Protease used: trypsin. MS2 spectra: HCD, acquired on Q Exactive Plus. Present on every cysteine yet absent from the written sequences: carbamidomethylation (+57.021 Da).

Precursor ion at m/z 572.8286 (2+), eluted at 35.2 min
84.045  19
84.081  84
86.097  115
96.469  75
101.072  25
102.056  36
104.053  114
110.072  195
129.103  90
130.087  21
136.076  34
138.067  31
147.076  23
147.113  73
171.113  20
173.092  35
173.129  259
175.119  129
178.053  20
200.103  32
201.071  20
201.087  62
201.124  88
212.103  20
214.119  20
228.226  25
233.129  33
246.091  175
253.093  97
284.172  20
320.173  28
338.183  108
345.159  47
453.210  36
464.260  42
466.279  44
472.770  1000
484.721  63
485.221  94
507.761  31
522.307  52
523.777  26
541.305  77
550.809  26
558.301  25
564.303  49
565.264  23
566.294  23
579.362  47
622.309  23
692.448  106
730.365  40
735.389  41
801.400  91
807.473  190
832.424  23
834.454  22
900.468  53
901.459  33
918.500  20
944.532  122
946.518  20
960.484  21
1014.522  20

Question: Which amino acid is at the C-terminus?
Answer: Residue: arginine (R).

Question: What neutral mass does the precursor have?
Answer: M = (m/z − 1.00728) × 2 = 1143.643 Da.

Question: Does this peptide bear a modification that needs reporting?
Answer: Negative.

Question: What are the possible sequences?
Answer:
1. TVHDLIYKR - 0.99

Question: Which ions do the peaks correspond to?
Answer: y1+ = 175.12, y3+ = 466.28, y4+ = 579.36, y5+ = 692.45, y6+ = 807.47, y7+ = 944.53, y7++ = 472.77, y8++ = 522.31, b2+ = 201.12, b3+ = 338.18, b4+ = 453.21, b5+ = 566.29, y7-NH3++ = 464.26, b3-H2O+ = 320.17, a2+ = 173.13, int(HD) = 253.09, imm. K-NH3 = 84.08, imm. L/I = 86.10, imm. H = 110.07, imm. Y = 136.08

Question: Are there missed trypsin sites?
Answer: Yes: after K8 (1 in all).

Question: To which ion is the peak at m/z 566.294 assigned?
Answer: At m/z 566.294: b5+, corresponding to the first 5 residues (TVHDL), charge 1+.

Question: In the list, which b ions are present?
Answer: b2, b3, b4 and b5.